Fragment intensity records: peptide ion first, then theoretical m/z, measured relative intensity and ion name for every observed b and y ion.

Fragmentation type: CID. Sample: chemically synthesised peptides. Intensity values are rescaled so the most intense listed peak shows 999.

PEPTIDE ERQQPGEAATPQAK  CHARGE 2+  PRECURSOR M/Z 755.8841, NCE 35
286.151	41	b2
408.217	61	y8++
414.210	41	b3
443.261	754	y4
534.757	41	b10++
542.268	306	b4
544.309	184	y5
615.346	82	y6
647.313	41	b12++
682.831	122	b13++
686.383	245	y7
691.363	632	y13++
696.342	41	b6
825.385	306	b7
896.422	143	b8
967.459	306	b9
969.500	408	y10
1068.507	999	b10
1097.559	20	y11
1225.617	41	y12
1293.618	163	b12
1364.655	122	b13

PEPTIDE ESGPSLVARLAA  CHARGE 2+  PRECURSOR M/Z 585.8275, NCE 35
274.103	20	b3
400.753	20	y8++
430.277	140	y4
449.279	140	y9++
458.188	20	b5
477.790	110	y10++
501.314	380	y5
505.785	320	b10++
521.306	30	y11++
541.304	999	b11++
571.272	80	b6
600.383	430	y6
670.341	70	b7
713.467	70	y7
741.378	40	b8
800.499	20	y8
897.479	90	b9
954.573	40	y10
1010.563	80	b10

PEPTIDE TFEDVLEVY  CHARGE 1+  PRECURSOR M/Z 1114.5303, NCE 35
493.193	20	b4
592.261	50	b5
705.345	80	b6
834.388	290	b7
933.456	999	b8

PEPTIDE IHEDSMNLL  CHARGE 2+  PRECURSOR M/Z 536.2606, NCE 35
245.186	90	y2
251.150	20	b2
359.229	40	y3
414.171	150	b7++
470.713	999	b8++
479.719	80	y8++
490.269	20	y4
495.220	30	b4
582.252	20	b5
713.292	90	b6
827.335	519	b7
940.419	290	b8

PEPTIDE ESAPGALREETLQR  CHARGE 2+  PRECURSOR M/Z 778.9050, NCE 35
303.178	20	y2
416.262	20	y3
466.251	10	y7++
517.309	250	y4
522.793	20	y8++
558.312	20	y9++
586.823	10	y10++
635.349	190	y11++
646.352	130	y5
670.868	100	y12++
691.849	20	b13++
714.384	999	y13++
782.416	20	b8
911.458	90	b9
1040.501	180	b10
1141.548	40	b11
1254.632	70	b12
1382.691	150	b13

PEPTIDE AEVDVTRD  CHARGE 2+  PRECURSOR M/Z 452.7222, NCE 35
134.045	10	y1
201.087	579	b2
290.146	70	y2
300.155	210	b3
352.682	190	y6++
386.203	430	b7++
391.194	340	y3
415.182	130	b4
417.204	20	y7++
490.262	170	y4
514.251	200	b5
605.289	549	y5
615.298	50	b6
704.357	999	y6
771.400	90	b7

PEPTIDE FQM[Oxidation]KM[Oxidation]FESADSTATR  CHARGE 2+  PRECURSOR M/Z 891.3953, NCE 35
535.283	999	y5
650.310	250	y6
721.348	500	y7
753.832	500	y13++
808.380	999	y8
937.422	250	y9
1084.491	749	y10
1231.526	749	y11
1247.507	500	b10

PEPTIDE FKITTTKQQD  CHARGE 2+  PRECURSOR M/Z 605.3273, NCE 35
262.103	50	y2
276.171	370	b2
389.255	290	b3
390.162	120	y3
411.204	10	y7++
467.746	10	y8++
474.779	40	b8++
490.302	160	b4
518.257	180	y4
531.793	130	y9++
538.809	569	b9++
591.350	80	b5
619.305	190	y5
692.398	90	b6
720.352	330	y6
820.493	160	b7
821.400	799	y7
934.484	999	y8
948.551	120	b8